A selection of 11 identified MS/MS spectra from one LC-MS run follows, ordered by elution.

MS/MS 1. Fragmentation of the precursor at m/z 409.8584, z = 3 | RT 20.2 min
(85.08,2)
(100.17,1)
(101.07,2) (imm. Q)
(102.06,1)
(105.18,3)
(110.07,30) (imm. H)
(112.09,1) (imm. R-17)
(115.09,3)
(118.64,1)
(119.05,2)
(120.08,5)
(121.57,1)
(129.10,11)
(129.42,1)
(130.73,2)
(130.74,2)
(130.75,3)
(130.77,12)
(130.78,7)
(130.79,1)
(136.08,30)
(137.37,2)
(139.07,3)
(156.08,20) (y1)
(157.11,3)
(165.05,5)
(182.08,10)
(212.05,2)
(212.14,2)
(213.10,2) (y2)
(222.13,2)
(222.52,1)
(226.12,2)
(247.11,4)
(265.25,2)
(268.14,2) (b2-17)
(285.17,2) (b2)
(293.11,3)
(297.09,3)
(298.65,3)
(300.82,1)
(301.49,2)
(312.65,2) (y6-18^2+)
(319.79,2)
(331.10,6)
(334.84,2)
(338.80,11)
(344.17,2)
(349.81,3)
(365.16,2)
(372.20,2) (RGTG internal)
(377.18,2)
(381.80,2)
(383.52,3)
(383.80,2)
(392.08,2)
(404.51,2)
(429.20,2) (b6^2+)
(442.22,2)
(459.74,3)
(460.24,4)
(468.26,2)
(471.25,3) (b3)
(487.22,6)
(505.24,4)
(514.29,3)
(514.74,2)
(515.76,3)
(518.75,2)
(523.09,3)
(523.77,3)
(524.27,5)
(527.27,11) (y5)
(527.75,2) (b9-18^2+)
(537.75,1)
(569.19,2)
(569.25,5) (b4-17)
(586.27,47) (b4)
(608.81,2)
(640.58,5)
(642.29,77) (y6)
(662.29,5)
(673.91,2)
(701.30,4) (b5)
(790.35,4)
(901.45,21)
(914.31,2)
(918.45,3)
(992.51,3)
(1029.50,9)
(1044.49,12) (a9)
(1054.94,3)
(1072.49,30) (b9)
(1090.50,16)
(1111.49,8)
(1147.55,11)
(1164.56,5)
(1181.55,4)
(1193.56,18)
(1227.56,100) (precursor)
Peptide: RQWDDRGTGH 99%
Bonds covered: 7 of 9
Order not shown by the fragments: R1-Q2, G7-T8

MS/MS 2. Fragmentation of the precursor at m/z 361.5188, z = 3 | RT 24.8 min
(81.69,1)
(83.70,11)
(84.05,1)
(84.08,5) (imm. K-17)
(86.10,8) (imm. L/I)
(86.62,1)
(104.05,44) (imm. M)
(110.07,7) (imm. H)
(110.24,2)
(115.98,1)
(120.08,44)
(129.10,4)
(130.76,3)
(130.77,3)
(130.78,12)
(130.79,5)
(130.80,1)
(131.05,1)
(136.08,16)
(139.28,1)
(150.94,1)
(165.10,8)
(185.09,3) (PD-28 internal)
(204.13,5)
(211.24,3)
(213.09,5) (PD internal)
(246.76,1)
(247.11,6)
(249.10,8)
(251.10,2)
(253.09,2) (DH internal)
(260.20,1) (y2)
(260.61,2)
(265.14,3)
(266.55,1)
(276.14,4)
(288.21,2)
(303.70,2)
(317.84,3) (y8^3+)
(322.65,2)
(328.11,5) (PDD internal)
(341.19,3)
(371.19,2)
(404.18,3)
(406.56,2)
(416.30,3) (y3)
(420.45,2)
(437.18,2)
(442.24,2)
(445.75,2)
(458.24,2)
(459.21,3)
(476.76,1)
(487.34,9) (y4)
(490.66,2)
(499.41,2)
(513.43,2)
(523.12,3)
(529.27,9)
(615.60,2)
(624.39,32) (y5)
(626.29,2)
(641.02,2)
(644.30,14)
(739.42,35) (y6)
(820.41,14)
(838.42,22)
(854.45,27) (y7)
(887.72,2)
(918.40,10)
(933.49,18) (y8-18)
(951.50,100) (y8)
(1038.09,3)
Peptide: MPDDHARKI 99%
Bonds covered: 7 of 8
Order not shown by the fragments: K8-I9
Probable co-eluting peptide: FQYDSTHGK, charge 3, m/z 361.50; its peaks: 204.13 [y2]; 276.14 [b2]; 341.19 [y3]; 442.24 [y4]; 529.27 [y5]; 644.30 [y6]

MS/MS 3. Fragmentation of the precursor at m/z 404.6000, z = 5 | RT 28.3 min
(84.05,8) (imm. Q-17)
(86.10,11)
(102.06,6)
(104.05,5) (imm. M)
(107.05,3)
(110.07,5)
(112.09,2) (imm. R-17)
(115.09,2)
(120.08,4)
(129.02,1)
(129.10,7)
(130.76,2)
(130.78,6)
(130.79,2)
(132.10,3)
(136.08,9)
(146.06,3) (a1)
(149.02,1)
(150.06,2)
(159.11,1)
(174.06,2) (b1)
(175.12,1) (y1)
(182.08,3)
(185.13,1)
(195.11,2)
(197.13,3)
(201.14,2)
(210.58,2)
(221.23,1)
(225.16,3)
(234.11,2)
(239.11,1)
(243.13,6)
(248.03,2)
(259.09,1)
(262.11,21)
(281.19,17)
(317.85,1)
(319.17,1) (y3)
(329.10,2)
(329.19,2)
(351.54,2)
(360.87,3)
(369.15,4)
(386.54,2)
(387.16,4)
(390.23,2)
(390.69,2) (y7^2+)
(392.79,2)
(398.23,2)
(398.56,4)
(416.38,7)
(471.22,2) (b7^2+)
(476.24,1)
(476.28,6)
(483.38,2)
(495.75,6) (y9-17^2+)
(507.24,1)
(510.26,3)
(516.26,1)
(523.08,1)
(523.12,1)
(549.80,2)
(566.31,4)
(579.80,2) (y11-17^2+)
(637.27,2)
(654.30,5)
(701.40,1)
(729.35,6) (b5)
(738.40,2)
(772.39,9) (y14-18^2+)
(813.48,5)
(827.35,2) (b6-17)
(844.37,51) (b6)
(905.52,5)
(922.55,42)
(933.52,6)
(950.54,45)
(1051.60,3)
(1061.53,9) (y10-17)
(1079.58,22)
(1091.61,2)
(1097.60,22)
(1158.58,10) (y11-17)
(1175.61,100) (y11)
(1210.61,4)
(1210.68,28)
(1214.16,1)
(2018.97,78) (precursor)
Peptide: [Acetyl]-MQRRDDPAARMSRSSGR 90%
Bonds covered: 7 of 16
Order not shown by the fragments: Q2-D5, A8-R10, M11-S14, S15-G16

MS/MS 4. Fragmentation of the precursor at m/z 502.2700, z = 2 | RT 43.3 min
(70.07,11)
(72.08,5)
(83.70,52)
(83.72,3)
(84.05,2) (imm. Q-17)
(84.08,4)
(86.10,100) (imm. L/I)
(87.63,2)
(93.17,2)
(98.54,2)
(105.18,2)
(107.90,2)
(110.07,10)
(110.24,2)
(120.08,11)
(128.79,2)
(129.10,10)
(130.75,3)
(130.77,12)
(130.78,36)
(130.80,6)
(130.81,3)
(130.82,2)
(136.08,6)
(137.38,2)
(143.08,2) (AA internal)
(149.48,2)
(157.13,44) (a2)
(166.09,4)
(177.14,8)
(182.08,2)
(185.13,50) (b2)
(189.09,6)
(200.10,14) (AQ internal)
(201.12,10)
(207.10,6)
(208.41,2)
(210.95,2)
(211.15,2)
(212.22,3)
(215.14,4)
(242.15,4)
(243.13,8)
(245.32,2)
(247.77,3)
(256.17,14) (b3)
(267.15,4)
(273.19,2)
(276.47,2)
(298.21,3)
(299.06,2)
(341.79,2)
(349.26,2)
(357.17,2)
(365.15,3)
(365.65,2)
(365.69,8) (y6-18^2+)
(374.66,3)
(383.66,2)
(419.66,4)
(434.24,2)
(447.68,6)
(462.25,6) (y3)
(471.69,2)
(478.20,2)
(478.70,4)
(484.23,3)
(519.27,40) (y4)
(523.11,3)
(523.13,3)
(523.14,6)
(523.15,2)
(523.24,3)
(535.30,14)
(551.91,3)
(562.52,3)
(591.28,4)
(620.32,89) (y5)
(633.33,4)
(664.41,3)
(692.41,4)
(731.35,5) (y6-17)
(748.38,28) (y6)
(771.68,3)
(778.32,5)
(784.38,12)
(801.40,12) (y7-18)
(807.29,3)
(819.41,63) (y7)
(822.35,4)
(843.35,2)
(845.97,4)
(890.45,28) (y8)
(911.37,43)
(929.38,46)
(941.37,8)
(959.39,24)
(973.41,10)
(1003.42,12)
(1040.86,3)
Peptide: IAAQTGTRW 99%
Bonds covered: 6 of 8
Order not shown by the fragments: T7-W9

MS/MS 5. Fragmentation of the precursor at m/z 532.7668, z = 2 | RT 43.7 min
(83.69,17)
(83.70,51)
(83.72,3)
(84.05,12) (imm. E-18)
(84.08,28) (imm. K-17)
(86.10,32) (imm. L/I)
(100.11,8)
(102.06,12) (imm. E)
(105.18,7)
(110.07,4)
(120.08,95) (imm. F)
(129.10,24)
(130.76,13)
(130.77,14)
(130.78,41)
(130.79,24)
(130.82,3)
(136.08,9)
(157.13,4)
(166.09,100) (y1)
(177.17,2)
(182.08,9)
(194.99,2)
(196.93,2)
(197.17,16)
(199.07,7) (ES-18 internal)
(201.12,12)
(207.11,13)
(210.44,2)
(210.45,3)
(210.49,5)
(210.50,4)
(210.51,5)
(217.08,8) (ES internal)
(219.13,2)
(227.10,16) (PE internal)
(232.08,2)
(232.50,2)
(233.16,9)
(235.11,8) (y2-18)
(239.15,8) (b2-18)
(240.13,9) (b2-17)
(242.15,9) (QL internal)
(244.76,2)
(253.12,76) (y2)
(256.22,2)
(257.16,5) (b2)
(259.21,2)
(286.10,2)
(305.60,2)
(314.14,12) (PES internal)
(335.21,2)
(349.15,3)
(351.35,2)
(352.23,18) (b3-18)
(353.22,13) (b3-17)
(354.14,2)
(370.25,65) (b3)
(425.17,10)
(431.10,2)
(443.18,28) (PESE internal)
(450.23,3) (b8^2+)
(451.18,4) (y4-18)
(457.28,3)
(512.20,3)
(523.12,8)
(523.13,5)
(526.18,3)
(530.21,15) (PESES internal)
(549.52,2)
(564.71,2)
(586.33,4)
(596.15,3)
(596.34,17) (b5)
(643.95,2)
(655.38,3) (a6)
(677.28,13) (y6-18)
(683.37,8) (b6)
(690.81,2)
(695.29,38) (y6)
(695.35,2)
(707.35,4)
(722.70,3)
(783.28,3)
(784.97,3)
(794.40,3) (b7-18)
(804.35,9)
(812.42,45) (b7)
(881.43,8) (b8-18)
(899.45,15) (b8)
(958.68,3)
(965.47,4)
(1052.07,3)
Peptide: KQLPESESF 99%
Bonds covered: 6 of 8
Order not shown by the fragments: K1-Q2, P4-E5

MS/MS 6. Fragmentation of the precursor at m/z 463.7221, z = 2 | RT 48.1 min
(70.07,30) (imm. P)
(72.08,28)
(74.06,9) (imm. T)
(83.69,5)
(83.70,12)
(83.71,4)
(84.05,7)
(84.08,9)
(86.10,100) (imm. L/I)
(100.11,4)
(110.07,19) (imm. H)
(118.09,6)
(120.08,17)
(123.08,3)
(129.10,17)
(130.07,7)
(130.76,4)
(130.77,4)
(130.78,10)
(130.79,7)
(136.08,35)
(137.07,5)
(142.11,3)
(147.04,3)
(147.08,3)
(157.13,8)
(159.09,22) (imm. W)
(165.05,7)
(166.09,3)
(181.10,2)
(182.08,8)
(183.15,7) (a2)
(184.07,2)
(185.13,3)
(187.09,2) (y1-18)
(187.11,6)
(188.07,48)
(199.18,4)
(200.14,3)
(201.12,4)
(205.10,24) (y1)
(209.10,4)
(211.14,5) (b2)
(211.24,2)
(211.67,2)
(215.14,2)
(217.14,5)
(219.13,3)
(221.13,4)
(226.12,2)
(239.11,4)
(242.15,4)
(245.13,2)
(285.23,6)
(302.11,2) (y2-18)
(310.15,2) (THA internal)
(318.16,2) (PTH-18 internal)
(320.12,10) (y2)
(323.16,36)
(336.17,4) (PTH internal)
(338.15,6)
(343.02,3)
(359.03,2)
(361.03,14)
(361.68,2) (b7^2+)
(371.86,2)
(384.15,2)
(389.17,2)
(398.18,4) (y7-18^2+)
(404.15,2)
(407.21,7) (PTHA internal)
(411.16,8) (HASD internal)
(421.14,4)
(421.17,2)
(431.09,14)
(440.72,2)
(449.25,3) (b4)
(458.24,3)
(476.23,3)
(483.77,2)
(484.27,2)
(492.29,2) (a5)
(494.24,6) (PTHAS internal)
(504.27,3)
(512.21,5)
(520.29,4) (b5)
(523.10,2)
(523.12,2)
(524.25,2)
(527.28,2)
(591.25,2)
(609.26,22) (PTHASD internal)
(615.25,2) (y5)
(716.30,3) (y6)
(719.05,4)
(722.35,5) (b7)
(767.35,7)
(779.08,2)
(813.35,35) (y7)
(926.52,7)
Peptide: LPTHASDW 99%
Bonds covered: 7 of 7
Order not shown by the fragments: none

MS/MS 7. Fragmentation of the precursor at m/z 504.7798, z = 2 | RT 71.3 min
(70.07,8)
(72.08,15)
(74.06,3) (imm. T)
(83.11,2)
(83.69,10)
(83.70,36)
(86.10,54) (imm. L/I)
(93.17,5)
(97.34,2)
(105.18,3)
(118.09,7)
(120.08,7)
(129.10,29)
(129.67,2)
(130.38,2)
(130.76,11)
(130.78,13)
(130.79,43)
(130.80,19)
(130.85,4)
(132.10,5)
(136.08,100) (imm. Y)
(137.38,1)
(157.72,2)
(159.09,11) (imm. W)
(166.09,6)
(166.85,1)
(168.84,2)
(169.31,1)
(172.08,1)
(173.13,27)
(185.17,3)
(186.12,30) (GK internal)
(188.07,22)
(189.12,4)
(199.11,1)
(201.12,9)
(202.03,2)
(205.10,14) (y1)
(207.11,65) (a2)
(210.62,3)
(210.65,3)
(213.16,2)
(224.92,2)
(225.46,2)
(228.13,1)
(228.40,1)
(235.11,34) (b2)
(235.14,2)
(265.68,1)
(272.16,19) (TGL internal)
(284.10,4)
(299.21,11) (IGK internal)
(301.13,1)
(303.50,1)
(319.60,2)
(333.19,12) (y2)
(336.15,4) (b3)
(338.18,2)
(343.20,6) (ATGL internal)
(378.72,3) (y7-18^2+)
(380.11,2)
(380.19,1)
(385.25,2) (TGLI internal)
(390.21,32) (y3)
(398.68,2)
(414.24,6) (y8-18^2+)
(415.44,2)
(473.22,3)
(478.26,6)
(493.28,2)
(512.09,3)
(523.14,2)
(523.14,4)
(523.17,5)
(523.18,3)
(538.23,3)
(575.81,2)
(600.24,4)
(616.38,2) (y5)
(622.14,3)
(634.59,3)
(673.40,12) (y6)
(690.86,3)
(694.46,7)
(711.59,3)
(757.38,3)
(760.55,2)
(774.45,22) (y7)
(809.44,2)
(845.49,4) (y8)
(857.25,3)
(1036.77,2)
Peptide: YATGLIGKW 99%
Bonds covered: 7 of 8
Order not shown by the fragments: none

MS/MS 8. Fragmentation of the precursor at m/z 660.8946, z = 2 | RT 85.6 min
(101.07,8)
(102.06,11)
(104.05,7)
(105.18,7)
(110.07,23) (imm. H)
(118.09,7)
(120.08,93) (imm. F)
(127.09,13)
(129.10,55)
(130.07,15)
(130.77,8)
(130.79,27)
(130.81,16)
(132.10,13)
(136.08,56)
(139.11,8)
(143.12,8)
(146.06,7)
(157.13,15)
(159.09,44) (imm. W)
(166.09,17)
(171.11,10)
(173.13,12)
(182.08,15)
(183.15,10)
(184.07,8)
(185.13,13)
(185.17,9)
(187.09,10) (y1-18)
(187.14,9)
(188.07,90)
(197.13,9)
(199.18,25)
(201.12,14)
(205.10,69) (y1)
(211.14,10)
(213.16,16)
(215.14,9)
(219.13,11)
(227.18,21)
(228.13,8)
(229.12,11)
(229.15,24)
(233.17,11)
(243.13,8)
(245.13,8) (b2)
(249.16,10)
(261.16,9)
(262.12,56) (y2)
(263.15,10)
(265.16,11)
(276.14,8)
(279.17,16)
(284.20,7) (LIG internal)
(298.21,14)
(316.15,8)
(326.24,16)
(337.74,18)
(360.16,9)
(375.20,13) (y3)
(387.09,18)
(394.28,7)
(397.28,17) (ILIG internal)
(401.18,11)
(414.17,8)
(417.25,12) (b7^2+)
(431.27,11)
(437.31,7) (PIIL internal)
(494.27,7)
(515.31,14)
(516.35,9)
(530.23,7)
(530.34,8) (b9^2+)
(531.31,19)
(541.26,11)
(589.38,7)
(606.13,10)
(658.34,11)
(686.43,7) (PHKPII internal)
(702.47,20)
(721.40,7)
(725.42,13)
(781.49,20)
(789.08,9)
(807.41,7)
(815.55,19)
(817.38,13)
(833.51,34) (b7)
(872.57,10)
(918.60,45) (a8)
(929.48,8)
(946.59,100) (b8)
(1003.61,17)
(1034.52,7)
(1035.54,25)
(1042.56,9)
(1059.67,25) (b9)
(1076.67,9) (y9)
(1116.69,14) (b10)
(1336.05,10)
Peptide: FPHKPIILIGW 99%
Bonds covered: 5 of 10
Order not shown by the fragments: F1-P2, H3-I7

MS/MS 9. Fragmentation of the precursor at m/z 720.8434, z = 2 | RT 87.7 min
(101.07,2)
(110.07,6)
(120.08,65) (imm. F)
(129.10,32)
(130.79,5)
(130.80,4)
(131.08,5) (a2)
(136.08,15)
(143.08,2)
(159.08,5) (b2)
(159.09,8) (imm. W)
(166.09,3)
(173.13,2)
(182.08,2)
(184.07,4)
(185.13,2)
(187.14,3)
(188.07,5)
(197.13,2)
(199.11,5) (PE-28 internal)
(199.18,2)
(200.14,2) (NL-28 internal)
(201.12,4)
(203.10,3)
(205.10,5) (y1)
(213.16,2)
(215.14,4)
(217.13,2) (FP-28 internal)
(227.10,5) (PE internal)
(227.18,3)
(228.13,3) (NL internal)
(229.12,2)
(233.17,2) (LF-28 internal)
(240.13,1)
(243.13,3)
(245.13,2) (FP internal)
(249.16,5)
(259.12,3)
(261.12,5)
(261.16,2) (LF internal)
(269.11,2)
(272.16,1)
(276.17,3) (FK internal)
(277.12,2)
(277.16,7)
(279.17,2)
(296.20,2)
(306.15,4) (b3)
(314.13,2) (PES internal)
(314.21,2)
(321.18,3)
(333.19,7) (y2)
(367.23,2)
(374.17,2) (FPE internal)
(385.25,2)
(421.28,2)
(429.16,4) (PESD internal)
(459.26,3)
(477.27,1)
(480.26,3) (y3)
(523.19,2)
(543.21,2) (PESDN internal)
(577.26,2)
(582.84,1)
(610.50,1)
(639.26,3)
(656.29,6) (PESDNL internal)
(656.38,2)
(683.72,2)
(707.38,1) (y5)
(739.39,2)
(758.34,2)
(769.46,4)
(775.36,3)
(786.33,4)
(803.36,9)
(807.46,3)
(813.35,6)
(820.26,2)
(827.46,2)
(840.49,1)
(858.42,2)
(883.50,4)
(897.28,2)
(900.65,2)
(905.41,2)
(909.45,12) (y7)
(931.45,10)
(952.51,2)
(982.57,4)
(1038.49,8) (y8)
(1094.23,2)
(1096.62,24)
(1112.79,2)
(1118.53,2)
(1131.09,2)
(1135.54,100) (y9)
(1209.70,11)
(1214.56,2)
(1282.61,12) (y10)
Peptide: SAFPESDNLFKW 99%
Bonds covered: 8 of 11
Order not shown by the fragments: S1-A2, S6-D7, N8-L9

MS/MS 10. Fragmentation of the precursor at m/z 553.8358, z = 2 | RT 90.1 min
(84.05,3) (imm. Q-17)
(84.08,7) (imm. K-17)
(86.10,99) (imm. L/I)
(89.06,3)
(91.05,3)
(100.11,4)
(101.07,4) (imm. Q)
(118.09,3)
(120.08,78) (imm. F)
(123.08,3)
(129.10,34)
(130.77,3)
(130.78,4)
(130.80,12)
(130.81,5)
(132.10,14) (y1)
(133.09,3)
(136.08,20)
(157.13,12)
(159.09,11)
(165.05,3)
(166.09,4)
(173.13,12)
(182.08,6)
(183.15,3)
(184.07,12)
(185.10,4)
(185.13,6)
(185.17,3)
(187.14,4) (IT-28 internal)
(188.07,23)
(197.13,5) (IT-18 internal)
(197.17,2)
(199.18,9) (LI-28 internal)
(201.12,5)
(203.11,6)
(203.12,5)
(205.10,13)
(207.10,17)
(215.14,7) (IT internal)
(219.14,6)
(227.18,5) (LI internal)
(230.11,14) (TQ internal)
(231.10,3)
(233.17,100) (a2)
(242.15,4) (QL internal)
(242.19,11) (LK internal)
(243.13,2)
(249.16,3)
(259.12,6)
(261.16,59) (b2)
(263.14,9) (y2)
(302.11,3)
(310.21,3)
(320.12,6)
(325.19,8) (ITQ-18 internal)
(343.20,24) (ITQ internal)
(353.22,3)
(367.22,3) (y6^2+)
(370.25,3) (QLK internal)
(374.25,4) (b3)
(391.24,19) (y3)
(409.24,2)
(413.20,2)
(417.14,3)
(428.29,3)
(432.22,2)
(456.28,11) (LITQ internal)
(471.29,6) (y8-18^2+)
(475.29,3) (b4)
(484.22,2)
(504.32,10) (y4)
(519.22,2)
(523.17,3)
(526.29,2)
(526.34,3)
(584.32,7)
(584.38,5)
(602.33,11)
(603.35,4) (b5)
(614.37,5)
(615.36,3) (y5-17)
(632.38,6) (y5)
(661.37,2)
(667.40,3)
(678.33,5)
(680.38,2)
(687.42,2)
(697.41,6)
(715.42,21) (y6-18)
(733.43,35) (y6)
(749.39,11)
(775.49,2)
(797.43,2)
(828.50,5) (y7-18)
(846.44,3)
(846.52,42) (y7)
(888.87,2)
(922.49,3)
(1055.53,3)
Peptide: FLITQLKML 99%
Bonds covered: 7 of 8
Order not shown by the fragments: F1-L2

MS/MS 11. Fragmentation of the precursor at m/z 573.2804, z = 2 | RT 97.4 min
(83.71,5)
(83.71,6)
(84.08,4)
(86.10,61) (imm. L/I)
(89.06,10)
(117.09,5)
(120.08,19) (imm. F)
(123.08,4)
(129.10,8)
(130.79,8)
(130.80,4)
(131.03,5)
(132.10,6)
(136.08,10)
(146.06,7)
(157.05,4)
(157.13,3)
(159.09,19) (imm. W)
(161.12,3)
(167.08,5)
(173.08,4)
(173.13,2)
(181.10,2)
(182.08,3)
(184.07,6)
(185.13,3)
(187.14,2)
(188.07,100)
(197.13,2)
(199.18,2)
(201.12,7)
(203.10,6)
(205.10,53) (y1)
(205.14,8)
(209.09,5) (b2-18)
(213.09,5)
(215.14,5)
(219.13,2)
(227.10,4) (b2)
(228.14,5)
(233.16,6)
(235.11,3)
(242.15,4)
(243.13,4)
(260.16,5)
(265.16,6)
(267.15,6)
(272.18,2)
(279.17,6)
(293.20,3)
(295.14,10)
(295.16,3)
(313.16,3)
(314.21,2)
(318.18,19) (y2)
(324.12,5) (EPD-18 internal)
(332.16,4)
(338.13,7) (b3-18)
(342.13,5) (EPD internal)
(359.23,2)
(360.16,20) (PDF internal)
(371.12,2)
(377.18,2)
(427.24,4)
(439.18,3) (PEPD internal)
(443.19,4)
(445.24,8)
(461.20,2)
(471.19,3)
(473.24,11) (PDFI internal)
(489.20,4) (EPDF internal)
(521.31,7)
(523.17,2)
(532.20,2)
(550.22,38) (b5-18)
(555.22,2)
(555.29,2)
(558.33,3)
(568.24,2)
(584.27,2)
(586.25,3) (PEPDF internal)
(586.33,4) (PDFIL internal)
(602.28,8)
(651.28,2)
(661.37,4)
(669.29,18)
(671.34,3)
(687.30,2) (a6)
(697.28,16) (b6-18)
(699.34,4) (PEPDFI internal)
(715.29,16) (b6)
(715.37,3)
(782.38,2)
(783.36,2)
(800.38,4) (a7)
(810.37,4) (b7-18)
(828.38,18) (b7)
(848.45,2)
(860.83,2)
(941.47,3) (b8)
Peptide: EPEPDFILW 98%
Bonds covered: 4 of 8
Order not shown by the fragments: E1-P2, E3-F6

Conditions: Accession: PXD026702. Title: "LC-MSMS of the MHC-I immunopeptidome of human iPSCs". The sample material stems from Homo sapiens. There was no protease digestion in this experiment. The measurements were made on Q Exactive HF.